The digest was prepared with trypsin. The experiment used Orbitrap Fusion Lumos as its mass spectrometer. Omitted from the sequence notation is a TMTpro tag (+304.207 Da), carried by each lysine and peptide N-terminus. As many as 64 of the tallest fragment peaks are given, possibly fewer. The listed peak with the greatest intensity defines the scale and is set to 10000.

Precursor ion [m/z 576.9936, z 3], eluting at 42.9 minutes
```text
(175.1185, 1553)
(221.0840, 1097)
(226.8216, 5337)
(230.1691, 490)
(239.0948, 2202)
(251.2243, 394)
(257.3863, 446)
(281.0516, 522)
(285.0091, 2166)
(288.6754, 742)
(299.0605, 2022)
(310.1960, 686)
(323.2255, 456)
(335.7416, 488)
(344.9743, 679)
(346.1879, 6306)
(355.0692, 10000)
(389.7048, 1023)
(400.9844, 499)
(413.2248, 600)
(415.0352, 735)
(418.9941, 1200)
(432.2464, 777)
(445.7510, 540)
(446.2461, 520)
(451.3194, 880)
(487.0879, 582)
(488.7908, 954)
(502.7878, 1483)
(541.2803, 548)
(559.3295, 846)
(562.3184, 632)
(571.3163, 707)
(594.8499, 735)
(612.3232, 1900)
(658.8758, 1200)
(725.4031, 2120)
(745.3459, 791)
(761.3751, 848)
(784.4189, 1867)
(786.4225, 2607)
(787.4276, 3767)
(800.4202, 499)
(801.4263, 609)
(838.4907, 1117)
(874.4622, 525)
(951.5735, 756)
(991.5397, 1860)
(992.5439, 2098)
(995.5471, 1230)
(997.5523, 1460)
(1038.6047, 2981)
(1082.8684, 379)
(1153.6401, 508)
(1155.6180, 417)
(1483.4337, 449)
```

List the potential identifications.
RDDSILLAQHTR
Posterior probability: 99%
Other contenders: none found

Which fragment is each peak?
  175.1185 y1+
  413.2248 y3+
  541.2803 y4+
  612.3232 y5+
  725.4031 y6+
  838.4907 y7+
  951.5735 y8+
  1038.6047 y9+
  1153.6401 y10+
  288.6754 b2++
  346.1879 b3++
  389.7048 b4++
  446.2461 b5++
  502.7878 b6++
  559.3295 b7++
  594.8499 b8++
  658.8758 b9++
  761.3751 b4-NH3+
  874.4622 b5-NH3+
  571.3163 precursor-NH3+++

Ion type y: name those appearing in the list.
y1, y3, y4, y5, y6, y7, y8, y9 and y10.